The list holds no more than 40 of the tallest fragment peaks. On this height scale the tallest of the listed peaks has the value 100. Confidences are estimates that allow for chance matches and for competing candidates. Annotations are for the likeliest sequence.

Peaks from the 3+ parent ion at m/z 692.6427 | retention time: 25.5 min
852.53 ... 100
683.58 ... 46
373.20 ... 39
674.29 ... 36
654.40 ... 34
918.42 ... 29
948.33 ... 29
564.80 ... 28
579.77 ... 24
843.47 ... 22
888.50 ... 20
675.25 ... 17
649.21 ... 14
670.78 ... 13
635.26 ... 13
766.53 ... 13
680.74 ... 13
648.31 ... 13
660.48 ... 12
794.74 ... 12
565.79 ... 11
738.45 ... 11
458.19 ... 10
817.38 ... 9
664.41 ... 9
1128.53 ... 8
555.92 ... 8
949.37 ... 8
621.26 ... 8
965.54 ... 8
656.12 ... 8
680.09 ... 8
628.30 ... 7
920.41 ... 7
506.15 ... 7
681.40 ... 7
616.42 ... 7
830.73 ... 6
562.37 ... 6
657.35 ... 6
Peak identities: {"373.20": "y(3)", "817.38": "y(7)", "918.42": "y(8)", "1128.53": "y(10)", "564.80": "y(10)²⁺", "766.53": "y(13)²⁺", "830.73": "y(14)²⁺", "888.50": "y(15)²⁺", "616.42": "y(16)³⁺", "654.40": "y(18)³⁺", "948.33": "b(9)", "579.77": "b(11)²⁺", "738.45": "b(14)²⁺", "794.74": "b(15)²⁺", "852.53": "b(16)²⁺", "965.54": "b(18)²⁺", "555.92": "y(10)-H2O²⁺", "621.26": "b(12)-H2O²⁺", "843.47": "b(16)-H2O²⁺", "949.37": "b(9) iso1"}
Top candidate: DGGADEHEHPLTSELDPEK (0.99)
Modified residues: none
Calculated mass: 2074.9080 Da
Precursor mass error: -0.8 ppm
Matched intensity: 62%
Bonds covered: 12 of 18
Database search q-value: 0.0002

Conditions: Recorded for this sample: run type: standard; material: synthetic tryptic peptide pool. Instrument and fragmentation method: Orbitrap Fusion ETD, CID. The fragment scans are low resolution (about ±0.5 m/z). No biological sample was used; the peptides were synthesised.